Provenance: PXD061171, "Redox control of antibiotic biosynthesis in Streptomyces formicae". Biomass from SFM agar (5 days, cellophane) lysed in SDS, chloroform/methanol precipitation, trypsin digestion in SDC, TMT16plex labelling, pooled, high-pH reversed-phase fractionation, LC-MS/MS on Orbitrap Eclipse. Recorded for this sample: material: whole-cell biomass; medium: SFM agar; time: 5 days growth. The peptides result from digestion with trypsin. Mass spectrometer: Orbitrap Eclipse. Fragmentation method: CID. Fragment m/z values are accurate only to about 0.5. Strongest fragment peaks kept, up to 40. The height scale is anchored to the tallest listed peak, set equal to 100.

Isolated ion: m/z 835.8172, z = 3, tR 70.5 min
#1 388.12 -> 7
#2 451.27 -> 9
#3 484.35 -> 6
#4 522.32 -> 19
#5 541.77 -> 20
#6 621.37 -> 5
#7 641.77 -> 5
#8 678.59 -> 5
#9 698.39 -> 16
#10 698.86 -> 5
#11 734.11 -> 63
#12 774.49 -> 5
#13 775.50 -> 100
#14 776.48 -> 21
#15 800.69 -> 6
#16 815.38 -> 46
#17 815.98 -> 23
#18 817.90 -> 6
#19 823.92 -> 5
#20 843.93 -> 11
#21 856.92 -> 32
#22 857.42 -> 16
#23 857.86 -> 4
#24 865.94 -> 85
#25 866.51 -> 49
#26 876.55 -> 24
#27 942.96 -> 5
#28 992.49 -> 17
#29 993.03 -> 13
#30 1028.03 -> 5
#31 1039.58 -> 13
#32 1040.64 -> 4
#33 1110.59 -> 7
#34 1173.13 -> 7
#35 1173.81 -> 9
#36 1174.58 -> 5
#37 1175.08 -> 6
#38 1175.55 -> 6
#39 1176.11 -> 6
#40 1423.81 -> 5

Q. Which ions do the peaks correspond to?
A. 451.27 -> y1, 522.32 -> y2, 621.37 -> y3, 678.59 -> y4, 775.50 -> y5, 876.55 -> y6, 1039.58 -> y7, 1110.59 -> y8, 1423.81 -> y11, 484.35 -> b3²⁺, 541.77 -> b4²⁺, 641.77 -> b6²⁺, 698.39 -> b7²⁺, 734.11 -> b8²⁺, 815.38 -> b9²⁺, 865.94 -> b10²⁺, 942.96 -> b12²⁺, 992.49 -> b13²⁺, 1028.03 -> b14²⁺, 856.92 -> b10-H2O²⁺, 776.48 -> y5 iso1, 1040.64 -> y7 iso1

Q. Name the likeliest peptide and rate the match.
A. {"(tmtpro)-DK(tmtpro)DDLSLAYTPGVAK(tmtpro)": 0.99}

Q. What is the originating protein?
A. NAD-dependent malic enzyme (KY5_5403, A0A291QFD9), residues 11 to 25.